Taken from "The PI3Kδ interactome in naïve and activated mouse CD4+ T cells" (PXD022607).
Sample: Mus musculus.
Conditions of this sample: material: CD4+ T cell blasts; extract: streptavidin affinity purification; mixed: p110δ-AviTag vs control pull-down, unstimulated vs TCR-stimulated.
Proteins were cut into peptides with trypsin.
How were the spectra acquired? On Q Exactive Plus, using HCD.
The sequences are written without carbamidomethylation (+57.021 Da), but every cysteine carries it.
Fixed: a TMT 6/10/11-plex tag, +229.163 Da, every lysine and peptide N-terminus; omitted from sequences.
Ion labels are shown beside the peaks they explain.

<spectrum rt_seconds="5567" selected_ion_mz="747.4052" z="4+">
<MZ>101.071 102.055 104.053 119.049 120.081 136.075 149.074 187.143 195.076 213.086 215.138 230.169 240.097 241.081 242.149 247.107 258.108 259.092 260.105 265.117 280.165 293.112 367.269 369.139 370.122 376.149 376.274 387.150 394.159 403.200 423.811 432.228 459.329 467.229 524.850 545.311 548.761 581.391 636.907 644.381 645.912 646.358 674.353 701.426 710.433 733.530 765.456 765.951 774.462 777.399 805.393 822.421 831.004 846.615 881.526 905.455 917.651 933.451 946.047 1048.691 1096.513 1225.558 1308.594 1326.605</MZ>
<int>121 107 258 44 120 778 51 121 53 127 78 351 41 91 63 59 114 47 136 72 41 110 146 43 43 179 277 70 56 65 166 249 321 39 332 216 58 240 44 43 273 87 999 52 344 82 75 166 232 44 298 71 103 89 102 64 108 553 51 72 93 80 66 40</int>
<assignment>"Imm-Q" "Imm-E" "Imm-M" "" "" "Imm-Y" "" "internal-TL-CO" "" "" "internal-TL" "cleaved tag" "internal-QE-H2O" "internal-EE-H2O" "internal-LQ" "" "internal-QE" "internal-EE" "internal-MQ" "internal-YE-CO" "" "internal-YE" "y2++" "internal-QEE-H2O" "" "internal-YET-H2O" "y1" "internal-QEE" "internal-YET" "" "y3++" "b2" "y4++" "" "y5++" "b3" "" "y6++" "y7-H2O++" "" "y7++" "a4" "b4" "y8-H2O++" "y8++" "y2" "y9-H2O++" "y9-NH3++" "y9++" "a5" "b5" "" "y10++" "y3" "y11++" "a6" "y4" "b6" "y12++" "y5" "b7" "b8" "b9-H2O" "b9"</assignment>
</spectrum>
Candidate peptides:
  SDLEMQYETLQEELMALKK 99%
Monoisotopic mass: 2985.6011 Da
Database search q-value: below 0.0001
Protein: Keratin, type I cytoskeletal 9 (KRT9, P35527)
Residues: 272-290
Species: Homo sapiens
Precursor neutral mass: 2985.592 Da